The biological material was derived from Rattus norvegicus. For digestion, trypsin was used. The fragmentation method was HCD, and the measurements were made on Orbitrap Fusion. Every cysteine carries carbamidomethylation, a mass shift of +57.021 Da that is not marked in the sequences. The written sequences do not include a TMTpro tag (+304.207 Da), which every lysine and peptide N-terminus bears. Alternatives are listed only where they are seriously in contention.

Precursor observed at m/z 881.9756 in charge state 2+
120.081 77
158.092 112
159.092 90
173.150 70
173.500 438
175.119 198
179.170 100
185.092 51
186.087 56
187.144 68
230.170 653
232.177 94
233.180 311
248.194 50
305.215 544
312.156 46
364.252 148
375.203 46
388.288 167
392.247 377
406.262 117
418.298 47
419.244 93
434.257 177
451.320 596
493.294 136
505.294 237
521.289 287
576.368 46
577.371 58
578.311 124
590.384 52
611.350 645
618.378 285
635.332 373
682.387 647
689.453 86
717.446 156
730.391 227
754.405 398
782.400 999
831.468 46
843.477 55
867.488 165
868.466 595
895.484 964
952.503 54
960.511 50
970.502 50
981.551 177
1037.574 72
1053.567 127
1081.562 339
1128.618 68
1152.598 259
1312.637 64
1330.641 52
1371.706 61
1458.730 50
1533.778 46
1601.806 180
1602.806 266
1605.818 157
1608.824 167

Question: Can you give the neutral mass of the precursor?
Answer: It is 1761.937 Da, since (m/z − 1.00728) × 2 gives that value.

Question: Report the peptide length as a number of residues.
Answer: A total of 10 residues.

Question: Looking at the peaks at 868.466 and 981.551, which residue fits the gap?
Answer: The residue matching the gap of 113.085 is leucine or isoleucine (L/I), residue mass 113.084.

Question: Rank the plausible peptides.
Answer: SEGGFIWACK
Match probability: 0.99

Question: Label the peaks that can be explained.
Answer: y1 451.320 | y2 611.350 | y3 682.387 | y4 868.466 | y5 981.551 | y6 1128.618 | y9 1371.706 | b1 392.247 | b2 521.289 | b3 578.311 | b4 635.332 | b5 782.400 | b6 895.484 | b7 1081.562 | b8 1152.598 | b9 1312.637 | a1 364.252 | a2 493.294 | a5 754.405 | a6 867.488 | a7 1053.567 | int. GGFI 375.203 | Imm-F 120.081 | Imm-W 159.092 | whole tag 305.215

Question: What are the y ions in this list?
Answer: y1, y2, y3, y4, y5, y6 and y9.

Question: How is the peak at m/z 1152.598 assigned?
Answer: The peak at m/z 1152.598 is assigned to b8, which represents the first 8 residues (SEGGFIWA), charge 1+.

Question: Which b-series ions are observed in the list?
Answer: b1, b2, b3, b4, b5, b6, b7, b8 and b9.